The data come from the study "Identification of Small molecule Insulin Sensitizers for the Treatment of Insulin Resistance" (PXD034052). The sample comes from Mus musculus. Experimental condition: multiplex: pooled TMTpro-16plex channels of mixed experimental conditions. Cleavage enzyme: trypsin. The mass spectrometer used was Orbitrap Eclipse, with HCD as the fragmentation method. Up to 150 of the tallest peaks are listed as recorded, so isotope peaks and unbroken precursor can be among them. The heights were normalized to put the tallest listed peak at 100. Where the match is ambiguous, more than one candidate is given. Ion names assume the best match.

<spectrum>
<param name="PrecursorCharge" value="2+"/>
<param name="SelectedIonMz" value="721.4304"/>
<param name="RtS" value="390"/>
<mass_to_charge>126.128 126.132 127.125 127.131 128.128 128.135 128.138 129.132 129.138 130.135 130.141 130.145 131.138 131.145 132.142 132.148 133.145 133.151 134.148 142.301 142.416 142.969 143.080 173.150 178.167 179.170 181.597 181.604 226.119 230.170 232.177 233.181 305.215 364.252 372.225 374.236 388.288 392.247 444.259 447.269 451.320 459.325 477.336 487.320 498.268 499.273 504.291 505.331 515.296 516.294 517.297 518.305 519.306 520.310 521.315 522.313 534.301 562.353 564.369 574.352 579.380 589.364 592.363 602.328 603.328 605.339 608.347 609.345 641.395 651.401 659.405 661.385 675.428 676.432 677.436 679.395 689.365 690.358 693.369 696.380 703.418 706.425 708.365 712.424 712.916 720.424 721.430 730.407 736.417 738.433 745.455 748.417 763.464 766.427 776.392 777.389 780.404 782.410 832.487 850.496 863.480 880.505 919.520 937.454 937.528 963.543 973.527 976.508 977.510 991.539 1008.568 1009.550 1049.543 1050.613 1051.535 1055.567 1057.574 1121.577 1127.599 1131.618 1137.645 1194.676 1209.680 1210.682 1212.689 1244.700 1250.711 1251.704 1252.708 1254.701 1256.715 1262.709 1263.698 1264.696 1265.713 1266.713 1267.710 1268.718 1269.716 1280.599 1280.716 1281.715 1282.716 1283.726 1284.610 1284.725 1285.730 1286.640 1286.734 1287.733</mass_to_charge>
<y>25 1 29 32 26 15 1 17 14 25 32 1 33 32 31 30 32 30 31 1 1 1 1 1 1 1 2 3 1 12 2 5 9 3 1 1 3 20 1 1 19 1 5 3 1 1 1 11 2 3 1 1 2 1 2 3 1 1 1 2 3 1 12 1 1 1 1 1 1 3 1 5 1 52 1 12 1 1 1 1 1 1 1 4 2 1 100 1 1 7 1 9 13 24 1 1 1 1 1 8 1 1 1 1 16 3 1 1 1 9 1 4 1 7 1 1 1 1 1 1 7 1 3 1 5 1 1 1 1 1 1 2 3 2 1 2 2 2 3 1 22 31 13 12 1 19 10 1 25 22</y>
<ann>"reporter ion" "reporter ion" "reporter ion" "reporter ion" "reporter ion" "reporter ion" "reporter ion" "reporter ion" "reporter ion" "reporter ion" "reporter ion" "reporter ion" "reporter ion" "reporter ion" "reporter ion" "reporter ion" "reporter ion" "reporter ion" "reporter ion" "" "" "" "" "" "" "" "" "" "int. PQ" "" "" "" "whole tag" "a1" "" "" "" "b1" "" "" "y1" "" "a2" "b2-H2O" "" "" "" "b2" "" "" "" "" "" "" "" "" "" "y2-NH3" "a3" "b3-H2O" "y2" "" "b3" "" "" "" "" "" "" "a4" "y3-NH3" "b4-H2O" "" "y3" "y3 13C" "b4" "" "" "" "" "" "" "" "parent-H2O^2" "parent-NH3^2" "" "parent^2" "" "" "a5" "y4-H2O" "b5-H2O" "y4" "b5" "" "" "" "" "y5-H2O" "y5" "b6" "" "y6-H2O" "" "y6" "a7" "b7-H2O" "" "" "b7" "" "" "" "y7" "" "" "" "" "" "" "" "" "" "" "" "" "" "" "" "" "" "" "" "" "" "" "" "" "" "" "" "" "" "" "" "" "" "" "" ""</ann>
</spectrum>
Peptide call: (tmtpro)-SISSSPQK(tmtpro)
Probability: 0.99
Mods: a TMTpro tag on the N-terminus and a TMTpro tag on K8
Chemical formula: C50[13C]14H110N12[15N]4O20
Precursor mass error: +2.0 ppm
Share of listed intensity explained: 74%
Cleavages seen: 7 of 7
Observed mass: 1440.846 Da
Cleavage: one end was not made by the enzyme